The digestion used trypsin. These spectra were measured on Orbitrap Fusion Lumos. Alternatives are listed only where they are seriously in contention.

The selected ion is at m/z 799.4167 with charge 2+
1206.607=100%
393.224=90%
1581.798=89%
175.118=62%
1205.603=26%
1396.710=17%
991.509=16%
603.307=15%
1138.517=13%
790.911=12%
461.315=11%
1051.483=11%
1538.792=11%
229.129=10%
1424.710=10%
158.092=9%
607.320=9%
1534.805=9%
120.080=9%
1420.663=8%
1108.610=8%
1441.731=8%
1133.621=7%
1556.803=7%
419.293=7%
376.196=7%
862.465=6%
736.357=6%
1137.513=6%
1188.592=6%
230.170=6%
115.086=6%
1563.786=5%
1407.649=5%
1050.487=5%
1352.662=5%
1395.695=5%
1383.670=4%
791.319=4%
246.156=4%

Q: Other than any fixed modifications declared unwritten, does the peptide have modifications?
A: Yes, it carries a TMTpro tag on the N-terminus.

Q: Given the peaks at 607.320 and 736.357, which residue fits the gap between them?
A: The interval measures 129.037 and matches glutamate (E), residue mass 129.043.

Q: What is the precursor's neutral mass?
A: 1596.819 Da = 2 × (m/z − 1.00728).

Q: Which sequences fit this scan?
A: [TMTpro]-RSQGEEVDFAR (high)

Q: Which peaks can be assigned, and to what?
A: [(393.22, "y3"), (175.12, "y1"), (1205.60, "b8"), (991.51, "b6"), (603.31, "b8^2+"), (790.91, "precursor-NH3^2+"), (461.32, "b1"), (229.13, "y2-NH3"), (158.09, "y1-NH3"), (607.32, "y5"), (120.08, "imm F"), (376.20, "y3-NH3"), (862.47, "b5"), (736.36, "y6"), (1137.51, "y10"), (1188.59, "b8-NH3"), (1050.49, "y9"), (1352.66, "b9"), (246.16, "y2")]